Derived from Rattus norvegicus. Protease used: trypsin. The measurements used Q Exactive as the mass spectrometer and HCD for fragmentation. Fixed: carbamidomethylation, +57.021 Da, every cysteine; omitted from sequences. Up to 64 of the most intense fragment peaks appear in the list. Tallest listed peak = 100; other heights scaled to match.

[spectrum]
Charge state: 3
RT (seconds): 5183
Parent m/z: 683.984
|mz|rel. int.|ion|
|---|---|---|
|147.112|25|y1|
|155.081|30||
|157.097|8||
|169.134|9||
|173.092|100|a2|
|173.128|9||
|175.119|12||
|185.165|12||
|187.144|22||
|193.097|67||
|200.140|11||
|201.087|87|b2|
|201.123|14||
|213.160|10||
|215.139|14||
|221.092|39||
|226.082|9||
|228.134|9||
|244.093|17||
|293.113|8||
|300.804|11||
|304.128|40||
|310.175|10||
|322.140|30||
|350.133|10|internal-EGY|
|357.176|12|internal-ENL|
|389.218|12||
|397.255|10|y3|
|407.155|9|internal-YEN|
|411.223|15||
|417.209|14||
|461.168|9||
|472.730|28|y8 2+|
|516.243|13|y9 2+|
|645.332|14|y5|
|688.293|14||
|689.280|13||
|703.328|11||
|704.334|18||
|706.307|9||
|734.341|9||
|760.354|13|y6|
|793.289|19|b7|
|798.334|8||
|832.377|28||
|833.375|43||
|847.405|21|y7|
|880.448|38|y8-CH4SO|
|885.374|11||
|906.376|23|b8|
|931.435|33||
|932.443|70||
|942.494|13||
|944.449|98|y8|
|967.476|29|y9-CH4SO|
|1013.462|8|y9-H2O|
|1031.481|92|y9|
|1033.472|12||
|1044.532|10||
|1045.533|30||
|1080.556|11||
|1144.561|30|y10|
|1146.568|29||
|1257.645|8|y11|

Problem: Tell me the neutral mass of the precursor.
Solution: 2048.930 Da, obtained as 3 × (m/z − 1.00728).

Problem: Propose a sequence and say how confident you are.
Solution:
  AEEGYENLLSPSDM[Oxidation]THIK (prob. 99%)

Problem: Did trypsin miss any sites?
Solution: No.